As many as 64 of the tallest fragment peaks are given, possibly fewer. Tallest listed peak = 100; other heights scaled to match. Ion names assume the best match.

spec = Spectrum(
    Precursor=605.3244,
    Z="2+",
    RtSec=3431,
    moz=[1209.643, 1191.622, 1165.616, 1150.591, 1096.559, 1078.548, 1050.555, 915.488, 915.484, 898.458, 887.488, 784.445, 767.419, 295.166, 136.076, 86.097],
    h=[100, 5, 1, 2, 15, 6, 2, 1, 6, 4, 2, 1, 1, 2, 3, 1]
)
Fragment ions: 295.166 (y2 +YI), 784.445 (b7), 915.484 (b8 +M), 1078.548 (b9 +Y), 767.419 (b7-17), 898.458 (b8-17), 887.488 (a8), 1050.555 (a9), 1209.643 (precursor), 86.097 (immonium L/I), 136.076 (immonium Y)
Top candidate: RPRSSTVMYI
Est. probability: 90%
Calculated mass: 1208.6336 Da
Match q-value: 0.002
Organism: Homo sapiens
Precursor neutral mass: 1208.634 Da
Residues the ladder does not order: R1-V7

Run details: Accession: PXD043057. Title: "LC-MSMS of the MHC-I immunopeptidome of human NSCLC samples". The material is from Homo sapiens. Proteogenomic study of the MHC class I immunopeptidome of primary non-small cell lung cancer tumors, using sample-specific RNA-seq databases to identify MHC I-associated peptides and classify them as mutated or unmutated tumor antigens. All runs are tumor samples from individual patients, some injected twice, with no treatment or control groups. Sample details: material: lung tumor tissue; clinical group: non-small cell lung carcinoma; extract: MHC class I immunoprecipitation (W6/32), eluted peptides. Keep in mind that nobody digested this sample with a protease before measuring it. Instrument = orbitrap.